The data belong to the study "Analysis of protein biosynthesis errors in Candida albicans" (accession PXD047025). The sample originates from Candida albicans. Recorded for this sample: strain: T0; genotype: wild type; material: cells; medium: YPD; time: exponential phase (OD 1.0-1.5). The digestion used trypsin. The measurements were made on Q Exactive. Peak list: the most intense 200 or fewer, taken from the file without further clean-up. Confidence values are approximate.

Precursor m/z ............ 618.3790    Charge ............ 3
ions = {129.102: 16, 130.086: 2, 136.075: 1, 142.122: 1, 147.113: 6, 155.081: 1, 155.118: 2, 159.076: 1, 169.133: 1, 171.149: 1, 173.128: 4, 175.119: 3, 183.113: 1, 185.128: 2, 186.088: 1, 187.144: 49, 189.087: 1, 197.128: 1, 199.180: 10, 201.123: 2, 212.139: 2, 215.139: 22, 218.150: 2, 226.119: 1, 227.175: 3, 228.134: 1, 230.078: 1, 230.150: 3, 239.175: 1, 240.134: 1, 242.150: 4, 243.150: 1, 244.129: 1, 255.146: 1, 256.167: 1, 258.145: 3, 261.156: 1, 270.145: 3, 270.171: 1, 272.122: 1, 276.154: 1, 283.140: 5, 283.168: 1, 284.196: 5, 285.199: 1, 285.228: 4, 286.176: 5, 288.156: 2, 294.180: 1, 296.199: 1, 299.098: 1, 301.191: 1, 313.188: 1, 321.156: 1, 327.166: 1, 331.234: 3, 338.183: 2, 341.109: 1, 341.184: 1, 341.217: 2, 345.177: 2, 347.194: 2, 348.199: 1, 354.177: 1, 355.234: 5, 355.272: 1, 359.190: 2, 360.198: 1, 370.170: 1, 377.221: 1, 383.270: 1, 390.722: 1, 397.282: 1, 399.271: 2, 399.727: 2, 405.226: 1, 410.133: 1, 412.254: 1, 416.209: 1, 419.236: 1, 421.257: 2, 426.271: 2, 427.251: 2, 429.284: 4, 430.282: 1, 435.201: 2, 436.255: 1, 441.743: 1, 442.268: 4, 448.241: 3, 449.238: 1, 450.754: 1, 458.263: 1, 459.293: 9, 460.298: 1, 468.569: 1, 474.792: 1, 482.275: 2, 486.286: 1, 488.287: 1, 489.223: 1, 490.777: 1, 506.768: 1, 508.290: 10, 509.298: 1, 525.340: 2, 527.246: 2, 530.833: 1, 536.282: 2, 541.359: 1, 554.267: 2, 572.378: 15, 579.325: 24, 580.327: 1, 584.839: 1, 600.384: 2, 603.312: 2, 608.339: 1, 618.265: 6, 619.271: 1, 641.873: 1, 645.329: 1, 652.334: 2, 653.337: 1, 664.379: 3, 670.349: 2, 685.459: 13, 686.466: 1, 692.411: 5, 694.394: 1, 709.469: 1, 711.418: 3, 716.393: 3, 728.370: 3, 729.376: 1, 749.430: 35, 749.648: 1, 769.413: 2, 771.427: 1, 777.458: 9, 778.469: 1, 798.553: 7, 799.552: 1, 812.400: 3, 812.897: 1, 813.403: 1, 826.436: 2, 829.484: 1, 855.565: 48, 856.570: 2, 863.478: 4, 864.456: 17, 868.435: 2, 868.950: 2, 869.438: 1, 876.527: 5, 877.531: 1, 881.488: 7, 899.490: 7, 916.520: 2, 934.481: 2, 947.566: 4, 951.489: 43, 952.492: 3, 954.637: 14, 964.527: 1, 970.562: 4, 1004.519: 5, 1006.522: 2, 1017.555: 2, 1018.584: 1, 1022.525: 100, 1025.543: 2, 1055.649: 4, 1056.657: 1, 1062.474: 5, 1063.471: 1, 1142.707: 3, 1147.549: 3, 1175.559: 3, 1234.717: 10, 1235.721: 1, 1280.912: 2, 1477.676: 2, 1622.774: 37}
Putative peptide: TKKAPGQSTVGLLIQLAK
Certainty: 0.99
Formula: C83H149N23O24; Monoisotopic mass: 1852.1146 Da; Precursor error: +0.3 ppm; Share of listed intensity explained: 27%; Bond coverage: 13 of 17; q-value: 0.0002; Protein: Mitochondrial thiamine pyrophosphate carrier 1 (MIR1, Q5AP79); Protein positions: 246-263; Precursor neutral mass: 1852.115 Da
Fragment ions: 129.102 -> y1-H2O | 130.086 -> y1-NH3 | 147.113 -> y1 | 201.123 -> y2-NH3 | 212.139 -> b2-H2O | 218.150 -> y2 | 226.119 -> internal APG | 230.150 -> b2 | 240.134 -> internal TVG-H2O | 258.145 -> internal TVG | 270.145 -> internal STV-H2O | 283.140 -> internal PGQ | 284.196 -> internal GLL | 285.199 -> internal GLL M+1 | 288.156 -> internal STV | 313.188 -> internal QLA | 331.234 -> y3 | 341.217 -> b3-NH3 | 345.177 -> internal STVG | 354.177 -> internal APGQ | 355.234 -> internal LIQ | 370.170 -> internal PGQS | 390.722 -> b8-H2O^2 | 397.282 -> internal GLLI | 399.727 -> b8^2 | 412.254 -> b4-NH3 | 426.271 -> internal IQLA | 429.284 -> b4 | 441.743 -> b9-NH3^2 | 442.268 -> y4-NH3 | 459.293 -> y4 | 460.298 -> y4 M+1 | 490.777 -> b10-H2O^2 | 572.378 -> y5 | 584.839 -> b12^2 | 685.459 -> y6 | 686.466 -> y6 M+1 | 694.394 -> b7-NH3 | 711.418 -> b7 | 798.553 -> y7 | 799.552 -> y7 M+1 | 855.565 -> y8 | 856.570 -> y8 M+1 | 881.488 -> b9-H2O | 899.490 -> b9 | 954.637 -> y9 | 1142.707 -> y11
Looks chimeric with: TLASDGIAGLYR (2+), giving 175.119 -> y1 | 215.139 -> b2 | 286.176 -> b3 | 338.183 -> y2 | 508.290 -> y4 | 579.325 -> y5 | 692.411 -> y6 | 729.376 -> b8 | 749.430 -> y7 | 864.456 -> y8 | 951.489 -> y9 | 1022.525 -> y10